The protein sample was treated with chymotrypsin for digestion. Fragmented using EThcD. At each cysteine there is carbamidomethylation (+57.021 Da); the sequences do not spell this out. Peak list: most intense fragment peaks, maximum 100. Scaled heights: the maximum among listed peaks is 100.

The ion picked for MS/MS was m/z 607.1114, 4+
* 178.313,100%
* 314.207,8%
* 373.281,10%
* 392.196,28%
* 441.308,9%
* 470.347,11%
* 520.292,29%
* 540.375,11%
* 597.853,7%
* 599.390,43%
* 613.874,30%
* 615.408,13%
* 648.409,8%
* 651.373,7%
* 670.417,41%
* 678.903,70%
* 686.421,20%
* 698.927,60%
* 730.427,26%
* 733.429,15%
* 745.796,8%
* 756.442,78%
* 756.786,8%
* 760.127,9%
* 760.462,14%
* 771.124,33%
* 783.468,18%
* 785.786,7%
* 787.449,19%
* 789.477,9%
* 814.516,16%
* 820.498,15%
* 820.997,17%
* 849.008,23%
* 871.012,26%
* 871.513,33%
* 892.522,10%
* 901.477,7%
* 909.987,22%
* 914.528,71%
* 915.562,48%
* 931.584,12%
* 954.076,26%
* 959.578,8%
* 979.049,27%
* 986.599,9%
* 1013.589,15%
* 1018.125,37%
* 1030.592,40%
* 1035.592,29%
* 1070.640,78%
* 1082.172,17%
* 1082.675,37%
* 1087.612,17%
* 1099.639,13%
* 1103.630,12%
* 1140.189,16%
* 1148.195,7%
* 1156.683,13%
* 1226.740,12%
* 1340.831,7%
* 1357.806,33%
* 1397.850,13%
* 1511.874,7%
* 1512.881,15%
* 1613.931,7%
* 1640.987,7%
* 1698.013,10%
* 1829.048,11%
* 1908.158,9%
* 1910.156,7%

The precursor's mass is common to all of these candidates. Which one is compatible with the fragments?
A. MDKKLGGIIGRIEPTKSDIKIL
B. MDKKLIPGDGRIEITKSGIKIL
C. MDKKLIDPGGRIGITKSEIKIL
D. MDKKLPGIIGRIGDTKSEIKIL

D: MDKKLPGIIGRIGDTKSEIKIL.

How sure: 99%
Peak labels:
373.281: y3
392.196: c3
470.347: z4
520.292: c4
599.390: z5
613.874: c11++
615.408: y5
670.417: c12++
678.903: z12++
686.421: z6
698.927: c13++
730.427: c6
733.429: c20+++
756.442: c14++
760.127: z21+++
760.462: z21+++ isotope
771.124: c21+++
787.449: c7
814.516: z7
820.498: z15++
820.997: z15++ isotope
849.008: z16++
871.012: c16++
871.513: c16++ isotope
914.528: c17++
915.562: z8
931.584: y8
954.076: z18++
979.049: c18++
1018.125: z19++
1030.592: z9
1035.592: c19++
1070.640: c10
1082.172: z20++
1082.675: z20++ isotope
1087.612: z10
1099.639: c20++
1103.630: y10
1226.740: c11
1357.806: z12+H
1511.874: c14
1640.987: z15+H
1698.013: z16+H
1908.158: z18+H